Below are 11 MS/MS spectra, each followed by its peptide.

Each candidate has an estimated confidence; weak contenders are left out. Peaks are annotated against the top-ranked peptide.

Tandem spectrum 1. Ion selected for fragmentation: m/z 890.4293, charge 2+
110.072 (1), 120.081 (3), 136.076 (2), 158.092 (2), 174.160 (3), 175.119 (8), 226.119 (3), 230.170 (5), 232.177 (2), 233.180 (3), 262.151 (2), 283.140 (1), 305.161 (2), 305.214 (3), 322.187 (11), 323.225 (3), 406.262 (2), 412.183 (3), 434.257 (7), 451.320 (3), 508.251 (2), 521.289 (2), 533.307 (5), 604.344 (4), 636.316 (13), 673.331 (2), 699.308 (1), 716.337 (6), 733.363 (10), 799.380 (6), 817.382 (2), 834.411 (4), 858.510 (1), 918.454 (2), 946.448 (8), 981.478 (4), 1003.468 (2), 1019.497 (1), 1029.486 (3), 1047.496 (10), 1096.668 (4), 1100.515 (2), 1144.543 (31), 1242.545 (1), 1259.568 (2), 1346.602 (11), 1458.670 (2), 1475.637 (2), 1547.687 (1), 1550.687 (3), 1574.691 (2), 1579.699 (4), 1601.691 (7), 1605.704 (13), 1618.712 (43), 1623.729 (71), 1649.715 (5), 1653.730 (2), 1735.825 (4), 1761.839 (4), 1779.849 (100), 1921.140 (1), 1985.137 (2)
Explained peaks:
120.081,imm. F
136.076,imm. Y
158.092,y1-NH3
175.119,y1
283.140,internal-PQG
305.161,y2-NH3
305.214,cleaved tag
322.187,y2
406.262,a1
412.183,internal-PQGE
434.257,b1
508.251,y4
521.289,b2
636.316,b3
716.337,y6-NH3
733.363,y6
799.380,b4
817.382,y7-NH3
834.411,y7
918.454,a5
946.448,b5
981.478,y8
1019.497,a6
1029.486,b6-H2O
1047.496,b6
1144.543,b7
1242.545,y10-NH3
1259.568,y10
1346.602,y11
1458.670,b10
1779.849,precursor
Proposed sequence: [TMTpro]-ESDYFTPQGEFR (prob. 0.99)

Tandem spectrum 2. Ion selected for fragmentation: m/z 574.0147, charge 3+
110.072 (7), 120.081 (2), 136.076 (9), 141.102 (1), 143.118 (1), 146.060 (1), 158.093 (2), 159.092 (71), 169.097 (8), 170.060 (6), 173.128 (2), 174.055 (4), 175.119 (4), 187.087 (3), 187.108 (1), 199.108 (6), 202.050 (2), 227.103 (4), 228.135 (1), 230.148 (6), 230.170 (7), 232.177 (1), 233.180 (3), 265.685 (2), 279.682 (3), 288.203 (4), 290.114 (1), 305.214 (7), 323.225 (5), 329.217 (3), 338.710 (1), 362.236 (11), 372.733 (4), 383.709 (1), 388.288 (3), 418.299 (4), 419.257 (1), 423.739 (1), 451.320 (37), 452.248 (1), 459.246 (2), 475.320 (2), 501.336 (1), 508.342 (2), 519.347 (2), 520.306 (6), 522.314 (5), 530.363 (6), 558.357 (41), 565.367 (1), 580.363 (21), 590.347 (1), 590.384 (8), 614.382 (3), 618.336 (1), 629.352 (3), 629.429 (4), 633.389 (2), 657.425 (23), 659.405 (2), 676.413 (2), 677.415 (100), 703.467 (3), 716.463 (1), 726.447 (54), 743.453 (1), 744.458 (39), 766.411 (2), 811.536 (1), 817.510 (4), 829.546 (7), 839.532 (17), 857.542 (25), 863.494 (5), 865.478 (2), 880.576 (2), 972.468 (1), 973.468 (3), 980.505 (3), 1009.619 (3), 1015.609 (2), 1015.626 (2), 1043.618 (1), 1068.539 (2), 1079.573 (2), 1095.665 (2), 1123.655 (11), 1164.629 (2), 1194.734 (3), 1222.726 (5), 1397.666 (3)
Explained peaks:
159.092,imm. W
169.097,internal-VS-H2O
187.108,internal-VS
199.108,internal-PE-CO
227.103,internal-PE
305.214,cleaved tag
362.236,b1
423.739,y4-NH3(2+)
451.320,y1
530.363,a3
558.357,b3
580.363,y2
629.429,a4
657.425,b4
659.405,y3-H2O
677.415,y3
716.463,a5
726.447,b5-H2O
744.458,b5
829.546,a6
839.532,b6-H2O
857.542,b6
863.494,y4
1015.626,a7
1043.618,b7
Proposed sequence: [TMTpro]-GPVVSLWPEK[TMTpro] (prob. 0.99)

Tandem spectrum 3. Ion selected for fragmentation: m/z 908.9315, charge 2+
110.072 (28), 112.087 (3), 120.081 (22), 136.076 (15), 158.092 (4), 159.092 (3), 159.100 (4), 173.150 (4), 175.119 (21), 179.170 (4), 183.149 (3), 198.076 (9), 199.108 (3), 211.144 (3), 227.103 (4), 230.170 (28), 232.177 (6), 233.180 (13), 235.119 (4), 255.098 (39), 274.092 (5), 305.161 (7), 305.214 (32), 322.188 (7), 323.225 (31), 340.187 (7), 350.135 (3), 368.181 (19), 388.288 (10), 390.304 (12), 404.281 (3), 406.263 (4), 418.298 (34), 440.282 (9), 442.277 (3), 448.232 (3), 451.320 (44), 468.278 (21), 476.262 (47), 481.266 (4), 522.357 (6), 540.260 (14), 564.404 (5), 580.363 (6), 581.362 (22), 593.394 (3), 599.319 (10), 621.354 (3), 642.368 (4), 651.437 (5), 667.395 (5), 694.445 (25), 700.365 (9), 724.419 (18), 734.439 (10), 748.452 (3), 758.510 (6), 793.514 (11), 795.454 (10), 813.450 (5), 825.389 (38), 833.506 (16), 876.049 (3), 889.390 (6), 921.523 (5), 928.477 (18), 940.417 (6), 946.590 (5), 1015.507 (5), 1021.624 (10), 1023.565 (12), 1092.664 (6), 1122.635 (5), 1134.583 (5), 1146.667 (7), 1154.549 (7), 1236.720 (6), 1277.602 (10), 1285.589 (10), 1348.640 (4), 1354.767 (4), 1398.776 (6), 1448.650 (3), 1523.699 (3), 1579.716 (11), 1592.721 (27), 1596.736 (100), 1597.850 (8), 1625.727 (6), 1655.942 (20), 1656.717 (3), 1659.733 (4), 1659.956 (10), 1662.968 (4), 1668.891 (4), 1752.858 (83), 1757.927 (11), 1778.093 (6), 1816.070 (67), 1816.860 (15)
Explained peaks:
112.087,imm. R-NH3
120.081,imm. F
136.076,imm. Y
158.092,y1-NH3
175.119,y1
305.161,y2-NH3
305.214,cleaved tag
322.188,y2
440.282,a1
468.278,b1
476.262,y4-CH4SO
540.260,y4
599.319,b2
700.365,b3
813.450,b4
825.389,y7-CH4SO
889.390,y7
928.477,b5
940.417,y8-CH4SO
1015.507,b6
1154.549,y10-CH4SO
1277.602,b8
1285.589,y11-CH4SO
1348.640,b9
1816.860,precursor
Proposed sequence: [TMTpro]-YMTLDSFDAM[Oxidation]FR (prob. 0.99)

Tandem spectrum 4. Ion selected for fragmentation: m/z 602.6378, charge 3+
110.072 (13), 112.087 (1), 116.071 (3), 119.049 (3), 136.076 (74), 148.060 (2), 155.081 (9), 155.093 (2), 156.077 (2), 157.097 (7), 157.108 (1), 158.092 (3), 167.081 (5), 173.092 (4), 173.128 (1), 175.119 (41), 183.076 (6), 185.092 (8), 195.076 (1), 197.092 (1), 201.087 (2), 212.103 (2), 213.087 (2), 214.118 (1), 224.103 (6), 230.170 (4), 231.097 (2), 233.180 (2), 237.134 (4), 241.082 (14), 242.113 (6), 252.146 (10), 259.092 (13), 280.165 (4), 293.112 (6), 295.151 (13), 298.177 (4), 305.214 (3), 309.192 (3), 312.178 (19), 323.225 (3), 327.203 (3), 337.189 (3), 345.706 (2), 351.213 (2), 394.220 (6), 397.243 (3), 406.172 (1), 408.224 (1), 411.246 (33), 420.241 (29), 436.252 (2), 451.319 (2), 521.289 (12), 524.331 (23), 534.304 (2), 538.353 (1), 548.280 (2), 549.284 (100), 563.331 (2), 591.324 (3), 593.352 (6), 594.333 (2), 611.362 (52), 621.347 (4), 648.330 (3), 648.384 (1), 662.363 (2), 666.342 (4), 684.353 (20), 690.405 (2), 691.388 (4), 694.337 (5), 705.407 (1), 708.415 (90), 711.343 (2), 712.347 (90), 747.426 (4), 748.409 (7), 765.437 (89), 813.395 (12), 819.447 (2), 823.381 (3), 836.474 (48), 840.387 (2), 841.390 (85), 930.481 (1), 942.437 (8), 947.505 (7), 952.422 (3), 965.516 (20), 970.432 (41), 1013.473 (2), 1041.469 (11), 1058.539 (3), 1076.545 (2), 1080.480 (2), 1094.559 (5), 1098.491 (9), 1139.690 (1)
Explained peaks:
110.072,imm. H
112.087,imm. R-NH3
136.076,imm. Y
155.081,internal-GP
157.097,internal-PS-CO
157.108,y1-H2O
158.092,y1-NH3
167.081,internal-PS-H2O
173.092,internal-EA-CO
175.119,y1
183.076,internal-EA-H2O
185.092,internal-PS
201.087,internal-EA
224.103,internal-GPS-H2O
231.097,internal-EE-CO
237.134,internal-VH
241.082,internal-EE-H2O
242.113,internal-GPS
259.092,internal-EE
280.165,internal-PSI-H2O
293.112,internal-EY
295.151,y2-NH3
298.177,internal-PSI
305.214,cleaved tag
312.178,y2
345.706,y6-H2O(2+)
394.220,y3-NH3
397.243,internal-PSIV
411.246,y3
420.241,b1
521.289,a2
524.331,y4
534.304,internal-PSIVH
549.284,b2
593.352,y5-H2O
594.333,y5-NH3
611.362,y5
684.353,a3
690.405,y6-H2O
691.388,y6-NH3
694.337,b3-H2O
708.415,y6
712.347,b3
747.426,y7-H2O
748.409,y7-NH3
765.437,y7
813.395,a4
819.447,y8-NH3
823.381,b4-H2O
836.474,y8
841.390,b4
942.437,a5
947.505,y9-H2O
952.422,b5-H2O
965.516,y9
970.432,b5
1013.473,a6
1041.469,b6
1076.545,y10-H2O
1080.480,b7-H2O
1094.559,y10
1098.491,b7
Proposed sequence: [TMTpro]-DEYEEAGPSIVHR (prob. 0.99)

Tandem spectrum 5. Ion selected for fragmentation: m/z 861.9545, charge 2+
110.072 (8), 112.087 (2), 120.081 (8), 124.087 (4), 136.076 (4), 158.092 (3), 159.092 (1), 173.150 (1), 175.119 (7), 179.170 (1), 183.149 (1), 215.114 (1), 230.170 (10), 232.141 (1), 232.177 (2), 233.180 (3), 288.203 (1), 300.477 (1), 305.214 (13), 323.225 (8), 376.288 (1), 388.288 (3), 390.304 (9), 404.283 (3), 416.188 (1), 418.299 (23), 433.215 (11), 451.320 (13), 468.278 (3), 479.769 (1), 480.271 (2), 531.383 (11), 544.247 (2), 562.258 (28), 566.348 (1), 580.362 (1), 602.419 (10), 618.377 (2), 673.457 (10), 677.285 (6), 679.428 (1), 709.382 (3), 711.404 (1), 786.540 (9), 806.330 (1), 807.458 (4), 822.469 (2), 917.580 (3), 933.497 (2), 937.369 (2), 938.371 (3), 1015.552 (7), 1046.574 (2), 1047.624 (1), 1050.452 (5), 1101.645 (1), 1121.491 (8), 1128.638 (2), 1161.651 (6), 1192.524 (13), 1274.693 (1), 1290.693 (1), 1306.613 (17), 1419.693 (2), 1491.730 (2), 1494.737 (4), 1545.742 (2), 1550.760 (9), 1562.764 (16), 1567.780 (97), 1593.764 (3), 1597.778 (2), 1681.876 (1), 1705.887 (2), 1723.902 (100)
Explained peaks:
112.087,imm. R-NH3
158.092,y1-NH3
175.119,y1
215.114,y2-NH3
232.141,y2
305.214,cleaved tag
390.304,a1
416.188,y5-NH3
418.299,b1
433.215,y5
531.383,b2
544.247,y6-H2O
562.258,y6
602.419,b3
673.457,b4
677.285,y7
786.540,b5
806.330,y8
917.580,b6
937.369,y9
1050.452,y10
1121.491,y11
1161.651,b8
1192.524,y12
1290.693,b9
Proposed sequence: [TMTpro]-LLAALMEDEGGSGR (prob. 0.99)

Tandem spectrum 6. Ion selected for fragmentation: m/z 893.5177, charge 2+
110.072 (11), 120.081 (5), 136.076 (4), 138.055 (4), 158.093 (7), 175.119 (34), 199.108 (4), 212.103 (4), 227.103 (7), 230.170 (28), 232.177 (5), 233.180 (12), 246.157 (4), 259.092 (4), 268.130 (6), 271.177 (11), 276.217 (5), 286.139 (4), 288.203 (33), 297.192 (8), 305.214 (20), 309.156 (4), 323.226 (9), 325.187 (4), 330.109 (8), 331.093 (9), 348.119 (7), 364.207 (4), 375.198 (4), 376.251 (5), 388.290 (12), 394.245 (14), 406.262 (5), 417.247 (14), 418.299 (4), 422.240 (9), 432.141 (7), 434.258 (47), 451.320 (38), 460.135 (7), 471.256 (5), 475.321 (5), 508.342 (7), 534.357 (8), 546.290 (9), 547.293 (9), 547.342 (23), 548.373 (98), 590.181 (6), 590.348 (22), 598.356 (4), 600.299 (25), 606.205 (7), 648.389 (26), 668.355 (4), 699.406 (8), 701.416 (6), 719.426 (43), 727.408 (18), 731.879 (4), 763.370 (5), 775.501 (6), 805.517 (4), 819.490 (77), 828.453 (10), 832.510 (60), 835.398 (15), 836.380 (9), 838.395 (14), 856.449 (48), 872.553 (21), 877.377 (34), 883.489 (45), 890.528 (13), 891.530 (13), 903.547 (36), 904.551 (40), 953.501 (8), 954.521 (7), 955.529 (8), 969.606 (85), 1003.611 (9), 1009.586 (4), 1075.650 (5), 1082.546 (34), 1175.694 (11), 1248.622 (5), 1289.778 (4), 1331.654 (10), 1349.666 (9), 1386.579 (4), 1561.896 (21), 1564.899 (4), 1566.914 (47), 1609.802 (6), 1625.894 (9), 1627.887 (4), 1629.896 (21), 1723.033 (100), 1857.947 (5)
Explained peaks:
268.130,internal-PST-H2O
286.139,internal-PST
305.214,cleaved tag
406.262,a1
434.258,b1
451.320,y1
534.357,y2-CH4SO
547.342,b2
598.356,y2
648.389,b3
699.406,y3
701.416,b4-H2O
719.426,b4
819.490,y5-CH4SO
832.510,b5
883.489,y5
890.528,y6-CH4SO
891.530,y6-CH4SO+i
903.547,b6
904.551,b6+i
954.521,y6
955.529,y6+i
1003.611,y7-CH4SO
1175.694,y9-CH4SO
Proposed sequence: [TMTpro]-EITALAPSTM[Oxidation]K[TMTpro] (prob. 0.99)

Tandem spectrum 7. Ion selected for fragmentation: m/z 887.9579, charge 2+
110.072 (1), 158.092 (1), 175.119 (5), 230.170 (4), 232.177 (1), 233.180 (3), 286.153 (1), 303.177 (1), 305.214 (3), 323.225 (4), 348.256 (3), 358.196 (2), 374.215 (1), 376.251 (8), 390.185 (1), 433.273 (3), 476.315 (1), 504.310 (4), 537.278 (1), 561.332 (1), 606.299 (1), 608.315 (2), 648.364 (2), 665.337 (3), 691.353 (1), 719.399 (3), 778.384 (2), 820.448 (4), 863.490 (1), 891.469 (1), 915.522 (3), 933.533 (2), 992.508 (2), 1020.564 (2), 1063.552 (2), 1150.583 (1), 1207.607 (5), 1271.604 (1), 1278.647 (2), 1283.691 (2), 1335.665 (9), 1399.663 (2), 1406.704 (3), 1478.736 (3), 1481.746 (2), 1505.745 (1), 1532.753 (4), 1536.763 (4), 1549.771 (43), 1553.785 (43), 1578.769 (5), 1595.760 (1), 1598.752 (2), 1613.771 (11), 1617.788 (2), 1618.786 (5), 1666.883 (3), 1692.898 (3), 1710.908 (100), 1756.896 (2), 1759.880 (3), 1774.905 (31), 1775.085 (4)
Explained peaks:
158.092,y1-NH3
175.119,y1
286.153,y3-NH3
303.177,y3
305.214,cleaved tag
348.256,a1
374.215,y4
376.251,b1
433.273,b2
476.315,a3
504.310,b3
537.278,y5
561.332,b4
608.315,y6
648.364,b5
691.353,y7-CH4SO
719.399,b6
778.384,y8-CH4SO
820.448,b7
891.469,y9-CH4SO
915.522,b8-H2O
933.533,b8
1020.564,b9
1063.552,y11-CH4SO
1150.583,y12-CH4SO
1207.607,y13-CH4SO
1271.604,y13
1278.647,y14-CH4SO
1335.665,y15-CH4SO
1399.663,y15
1774.905,precursor
Proposed sequence: [TMTpro]-AGAGSATLSM[Oxidation]AYAGAR (prob. 0.90)

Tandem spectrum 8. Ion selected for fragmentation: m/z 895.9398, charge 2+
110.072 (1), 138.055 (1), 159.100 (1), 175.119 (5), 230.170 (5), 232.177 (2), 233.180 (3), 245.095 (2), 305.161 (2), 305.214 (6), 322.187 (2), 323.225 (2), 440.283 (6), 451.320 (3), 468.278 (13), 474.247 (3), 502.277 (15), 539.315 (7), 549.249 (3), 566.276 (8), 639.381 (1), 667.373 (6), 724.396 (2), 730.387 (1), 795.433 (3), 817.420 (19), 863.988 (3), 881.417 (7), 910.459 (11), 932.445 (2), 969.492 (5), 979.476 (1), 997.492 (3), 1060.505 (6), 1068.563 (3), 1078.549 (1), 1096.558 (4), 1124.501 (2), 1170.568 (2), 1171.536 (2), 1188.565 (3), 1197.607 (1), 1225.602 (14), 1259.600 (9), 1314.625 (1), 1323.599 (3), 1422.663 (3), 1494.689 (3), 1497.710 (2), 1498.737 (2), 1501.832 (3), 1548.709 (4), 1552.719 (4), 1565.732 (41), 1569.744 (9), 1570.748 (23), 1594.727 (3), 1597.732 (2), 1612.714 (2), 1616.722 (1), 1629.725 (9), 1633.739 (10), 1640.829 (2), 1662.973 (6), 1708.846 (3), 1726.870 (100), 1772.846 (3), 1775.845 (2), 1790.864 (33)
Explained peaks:
175.119,y1
305.161,y2-NH3
305.214,cleaved tag
322.187,y2
440.283,a1
468.278,b1
502.277,y4-CH4SO
539.315,b2
549.249,y4-NH3
566.276,y4
639.381,a3
667.373,b3
724.396,b4
730.387,y6-CH4SO
795.433,b5
817.420,y7-CH4SO
881.417,y7
910.459,b6
932.445,y8-CH4SO
969.492,a7
979.476,b7-H2O
997.492,b7
1060.505,y10-CH4SO
1068.563,a8
1078.549,b8-H2O
1096.558,b8
1124.501,y10
1188.565,y11-CH4SO
1197.607,a9
1225.602,b9
1259.600,y12-CH4SO
1323.599,y12
1790.864,precursor
Proposed sequence: [TMTpro]-YAQGADSVEPM[Oxidation]FR (prob. 0.99)

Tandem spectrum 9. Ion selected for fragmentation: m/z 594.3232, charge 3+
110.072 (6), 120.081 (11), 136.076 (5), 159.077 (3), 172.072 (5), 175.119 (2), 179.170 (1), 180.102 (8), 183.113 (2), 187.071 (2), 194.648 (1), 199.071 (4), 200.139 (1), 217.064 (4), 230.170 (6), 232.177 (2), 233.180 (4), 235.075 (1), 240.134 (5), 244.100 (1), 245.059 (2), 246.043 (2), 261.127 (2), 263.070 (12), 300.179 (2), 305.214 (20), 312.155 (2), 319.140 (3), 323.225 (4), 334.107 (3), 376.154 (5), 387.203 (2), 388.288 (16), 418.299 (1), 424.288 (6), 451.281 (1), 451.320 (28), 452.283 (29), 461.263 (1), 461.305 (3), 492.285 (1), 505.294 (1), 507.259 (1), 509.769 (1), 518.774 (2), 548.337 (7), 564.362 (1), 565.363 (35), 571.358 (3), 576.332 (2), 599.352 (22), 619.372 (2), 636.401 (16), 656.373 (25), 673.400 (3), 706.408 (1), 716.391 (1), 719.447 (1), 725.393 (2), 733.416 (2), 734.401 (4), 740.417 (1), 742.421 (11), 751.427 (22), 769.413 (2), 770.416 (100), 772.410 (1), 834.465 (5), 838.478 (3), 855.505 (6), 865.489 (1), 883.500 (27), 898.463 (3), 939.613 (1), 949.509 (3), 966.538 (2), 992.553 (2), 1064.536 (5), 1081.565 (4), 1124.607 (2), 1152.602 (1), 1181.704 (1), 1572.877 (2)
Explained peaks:
120.081,imm. F
159.077,internal-DA-CO
172.072,internal-GN
187.071,internal-DA
235.075,internal-M[Oxidation]D-CO
261.127,internal-LM[Oxidation]
263.070,internal-M[Oxidation]D
305.214,cleaved tag
319.140,internal-FGN
334.107,internal-M[Oxidation]DA
376.154,internal-LM[Oxidation]D
424.288,a1
451.320,y1
452.283,b1
548.337,y2-NH3
565.363,y2
571.358,a2
599.352,b2
619.372,y3-NH3
636.401,y3
656.373,b3
733.416,y4-H2O
734.401,y4-NH3
742.421,a4
751.427,y4
770.416,b4
834.465,y5-CH4SO
855.505,a5
865.489,b5-H2O
883.500,b5
898.463,y5
966.538,b6-CH4SO
1081.565,b7-CH4SO
1152.602,b8-CH4SO
Proposed sequence: [TMTpro]-FFGNLM[Oxidation]DANK[TMTpro] (prob. 0.99)

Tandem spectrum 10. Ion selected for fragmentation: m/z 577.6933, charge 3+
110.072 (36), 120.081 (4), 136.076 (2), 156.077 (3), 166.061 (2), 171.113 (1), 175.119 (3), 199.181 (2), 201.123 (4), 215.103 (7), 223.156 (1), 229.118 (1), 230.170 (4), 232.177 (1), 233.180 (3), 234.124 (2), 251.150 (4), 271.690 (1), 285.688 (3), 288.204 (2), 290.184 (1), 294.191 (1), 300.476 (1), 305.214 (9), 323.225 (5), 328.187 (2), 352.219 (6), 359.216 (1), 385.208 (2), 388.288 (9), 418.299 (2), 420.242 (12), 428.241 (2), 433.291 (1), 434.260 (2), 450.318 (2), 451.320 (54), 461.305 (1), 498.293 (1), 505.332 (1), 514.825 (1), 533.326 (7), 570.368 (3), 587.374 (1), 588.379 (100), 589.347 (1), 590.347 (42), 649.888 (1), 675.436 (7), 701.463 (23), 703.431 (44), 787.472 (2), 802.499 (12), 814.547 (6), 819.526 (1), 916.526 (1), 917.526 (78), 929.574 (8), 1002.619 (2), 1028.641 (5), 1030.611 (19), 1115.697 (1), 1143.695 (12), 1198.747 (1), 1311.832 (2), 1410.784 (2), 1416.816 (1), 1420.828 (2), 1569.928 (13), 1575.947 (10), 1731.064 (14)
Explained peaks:
110.072,imm. H
171.113,internal-IG
201.123,internal-DI-CO
215.103,internal-VD
223.156,internal-LH-CO
229.118,internal-DI
251.150,internal-LH
305.214,cleaved tag
328.187,internal-IVD
385.208,internal-GIVD
420.242,b1
451.320,y1
505.332,a2
514.825,y6(2+)
533.326,b2
570.368,y2-H2O
588.379,y2
590.347,b3
675.436,a4
701.463,y3
703.431,b4
802.499,b5
814.547,y4
917.526,b6
929.574,y5
1002.619,a7
1028.641,y6
1030.611,b7
1115.697,a8
1143.695,b8
1198.747,y8
1311.832,y9
1731.064,precursor
Proposed sequence: [TMTpro]-DIGIVDILHK[TMTpro] (prob. 0.99)

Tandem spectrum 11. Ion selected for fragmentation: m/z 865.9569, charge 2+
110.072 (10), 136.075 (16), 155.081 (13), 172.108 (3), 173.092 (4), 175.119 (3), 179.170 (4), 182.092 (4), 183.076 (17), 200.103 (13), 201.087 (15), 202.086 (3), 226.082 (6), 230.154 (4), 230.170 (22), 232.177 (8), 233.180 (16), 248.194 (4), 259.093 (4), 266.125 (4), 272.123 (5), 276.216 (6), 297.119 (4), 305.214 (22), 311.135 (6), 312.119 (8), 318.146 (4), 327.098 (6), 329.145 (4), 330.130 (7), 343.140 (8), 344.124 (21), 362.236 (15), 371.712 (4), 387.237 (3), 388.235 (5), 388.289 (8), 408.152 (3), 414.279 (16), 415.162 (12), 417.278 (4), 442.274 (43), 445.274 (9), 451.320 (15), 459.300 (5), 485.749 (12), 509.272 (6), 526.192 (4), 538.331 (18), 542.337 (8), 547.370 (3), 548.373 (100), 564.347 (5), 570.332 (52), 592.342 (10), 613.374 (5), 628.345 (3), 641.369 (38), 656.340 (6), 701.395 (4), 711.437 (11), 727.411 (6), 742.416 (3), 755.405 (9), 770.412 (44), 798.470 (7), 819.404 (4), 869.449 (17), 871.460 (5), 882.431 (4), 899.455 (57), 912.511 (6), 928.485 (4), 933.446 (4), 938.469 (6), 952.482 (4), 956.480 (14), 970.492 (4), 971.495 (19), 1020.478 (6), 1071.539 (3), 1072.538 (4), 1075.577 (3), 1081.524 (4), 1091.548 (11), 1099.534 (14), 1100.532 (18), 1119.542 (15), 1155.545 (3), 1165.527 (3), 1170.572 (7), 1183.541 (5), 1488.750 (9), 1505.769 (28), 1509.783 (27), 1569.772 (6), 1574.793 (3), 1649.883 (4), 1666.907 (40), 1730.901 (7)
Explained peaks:
136.075,imm. Y
305.214,cleaved tag
362.236,b1
445.274,b2-CH4SO
451.320,y1
509.272,b2
548.373,y2
592.342,b3-CH4SO
628.345,a3
656.340,b3
711.437,y3
755.405,b4-CH4SO
798.470,y4
819.404,b4
869.449,b5-CH4SO
912.511,y5
933.446,b5
956.480,b6-CH4SO
1020.478,b6
1075.577,y6
1119.542,b7-CH4SO
1155.545,a7
1165.527,b7-H2O
1183.541,b7
1730.901,precursor
Proposed sequence: [TMTpro]-GM[Oxidation]FYNSYPK[TMTpro] (prob. 0.99)

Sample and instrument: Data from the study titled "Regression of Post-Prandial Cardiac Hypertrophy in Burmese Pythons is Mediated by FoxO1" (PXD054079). Organism(s): Python bivittatus. Protease used: trypsin. Source instrument: Q Exactive HF-X. Multiply charged fragments may be listed at their singly charged m/z, since the data were charge-deconvoluted.